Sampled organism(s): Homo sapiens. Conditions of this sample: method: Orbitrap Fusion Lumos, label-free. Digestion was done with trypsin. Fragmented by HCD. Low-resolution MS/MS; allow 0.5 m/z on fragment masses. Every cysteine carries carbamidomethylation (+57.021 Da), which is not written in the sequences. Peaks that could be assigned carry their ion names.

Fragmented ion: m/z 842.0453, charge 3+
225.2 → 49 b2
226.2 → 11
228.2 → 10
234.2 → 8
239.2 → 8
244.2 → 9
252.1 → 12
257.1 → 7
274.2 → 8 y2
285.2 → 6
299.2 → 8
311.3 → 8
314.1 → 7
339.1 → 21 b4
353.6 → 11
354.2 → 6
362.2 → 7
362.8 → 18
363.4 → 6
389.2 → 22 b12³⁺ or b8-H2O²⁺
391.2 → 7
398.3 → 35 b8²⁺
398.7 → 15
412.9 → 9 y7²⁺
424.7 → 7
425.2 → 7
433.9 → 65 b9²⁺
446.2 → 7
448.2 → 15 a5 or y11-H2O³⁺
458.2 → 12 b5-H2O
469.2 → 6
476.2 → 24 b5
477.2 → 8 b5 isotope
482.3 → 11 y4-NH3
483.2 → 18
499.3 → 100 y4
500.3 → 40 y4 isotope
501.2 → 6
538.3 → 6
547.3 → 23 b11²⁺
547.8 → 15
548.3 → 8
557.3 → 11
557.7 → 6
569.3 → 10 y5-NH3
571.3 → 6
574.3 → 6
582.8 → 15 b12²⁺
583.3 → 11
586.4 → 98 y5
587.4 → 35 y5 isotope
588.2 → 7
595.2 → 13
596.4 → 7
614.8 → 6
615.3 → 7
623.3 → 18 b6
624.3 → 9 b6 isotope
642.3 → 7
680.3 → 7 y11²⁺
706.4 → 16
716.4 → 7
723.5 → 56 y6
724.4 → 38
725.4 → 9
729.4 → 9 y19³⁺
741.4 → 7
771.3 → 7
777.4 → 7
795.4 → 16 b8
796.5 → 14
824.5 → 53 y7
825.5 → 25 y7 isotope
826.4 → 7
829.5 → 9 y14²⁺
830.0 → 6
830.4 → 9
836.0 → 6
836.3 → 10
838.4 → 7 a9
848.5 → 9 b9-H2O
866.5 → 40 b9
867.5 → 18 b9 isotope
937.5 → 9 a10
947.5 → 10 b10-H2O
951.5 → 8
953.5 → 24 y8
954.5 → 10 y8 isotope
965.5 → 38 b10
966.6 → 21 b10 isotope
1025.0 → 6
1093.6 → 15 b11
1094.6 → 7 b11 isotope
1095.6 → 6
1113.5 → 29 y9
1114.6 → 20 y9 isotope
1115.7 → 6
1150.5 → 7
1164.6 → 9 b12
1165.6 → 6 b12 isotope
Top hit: HSGGHFTAAVQAMDCETHSPQVR as its M+1 isotope, 0.70; or HSGGHFTAAVQ[Deamidated]AMDCETHSPQVR, 0.15
Either deamidation, or the instrument picked a heavier isotope.
Source protein: Dual specificity tyrosine-phosphorylation-regulated kinase 1A (DYRK1A, Q13627); Protein positions: 537-559; Species: Homo sapiens; Precursor neutral mass: 2523.114 Da (M+1 peak)